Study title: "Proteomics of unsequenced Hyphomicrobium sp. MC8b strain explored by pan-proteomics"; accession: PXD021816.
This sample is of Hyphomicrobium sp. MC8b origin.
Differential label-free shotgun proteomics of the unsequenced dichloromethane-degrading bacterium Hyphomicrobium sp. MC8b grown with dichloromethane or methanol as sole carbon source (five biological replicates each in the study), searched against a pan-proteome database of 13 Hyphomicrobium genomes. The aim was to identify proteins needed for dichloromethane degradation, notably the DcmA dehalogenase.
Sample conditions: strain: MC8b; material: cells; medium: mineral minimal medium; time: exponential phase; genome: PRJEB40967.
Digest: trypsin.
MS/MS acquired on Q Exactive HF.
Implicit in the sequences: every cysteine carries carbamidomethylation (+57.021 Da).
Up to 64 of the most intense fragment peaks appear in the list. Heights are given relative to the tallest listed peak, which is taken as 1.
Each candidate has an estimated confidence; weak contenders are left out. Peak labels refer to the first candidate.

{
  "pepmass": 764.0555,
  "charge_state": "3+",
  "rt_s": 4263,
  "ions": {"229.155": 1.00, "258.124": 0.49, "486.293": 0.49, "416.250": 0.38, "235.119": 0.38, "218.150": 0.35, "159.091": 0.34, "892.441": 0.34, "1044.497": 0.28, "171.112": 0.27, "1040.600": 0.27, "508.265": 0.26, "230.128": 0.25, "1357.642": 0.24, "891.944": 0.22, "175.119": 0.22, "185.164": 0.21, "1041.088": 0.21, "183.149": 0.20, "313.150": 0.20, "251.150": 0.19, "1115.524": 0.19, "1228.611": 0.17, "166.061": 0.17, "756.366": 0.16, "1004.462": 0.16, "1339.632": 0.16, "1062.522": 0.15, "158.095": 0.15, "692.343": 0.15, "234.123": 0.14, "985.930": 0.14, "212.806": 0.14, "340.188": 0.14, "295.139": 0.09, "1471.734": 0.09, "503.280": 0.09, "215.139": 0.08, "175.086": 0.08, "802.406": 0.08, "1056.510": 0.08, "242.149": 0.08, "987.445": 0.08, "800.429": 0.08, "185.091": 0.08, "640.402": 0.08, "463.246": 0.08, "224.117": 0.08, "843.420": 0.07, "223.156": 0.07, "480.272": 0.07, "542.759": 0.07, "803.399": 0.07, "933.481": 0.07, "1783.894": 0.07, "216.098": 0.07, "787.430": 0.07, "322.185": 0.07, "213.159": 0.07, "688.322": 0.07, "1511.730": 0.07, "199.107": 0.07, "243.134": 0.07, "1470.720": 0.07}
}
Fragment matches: 159.091 is immonium W | 218.150 is y2 | 230.128 is a2 | 258.124 is b2 | 295.139 is int PSQ-H2O | 313.150 is int PSQ | 322.185 is int AIH | 416.250 is y4 | 480.272 is a4 | 503.280 is y5 | 508.265 is b4 | 692.343 is b6 | 756.366 is b13++ | 802.406 is b7-H2O | 803.399 is b7-NH3 | 843.420 is y15++ | 891.944 is y16++ | 892.441 is y16++ 13C | 933.481 is b8 | 1044.497 is y9 | 1062.522 is b9 | 1115.524 is y10 | 1228.611 is y11 | 1339.632 is y12-H2O | 1357.642 is y12 | 1470.720 is y13 | 1471.734 is y13 13C | 1511.730 is b13
ID: WAIHPSQIELANEIYSPTAK, carrying a sodium ion in place of a proton (+21.982 Da) at an undetermined site
Certainty: 90%
Other possibilities: none
Measured neutral mass: 2289.145 Da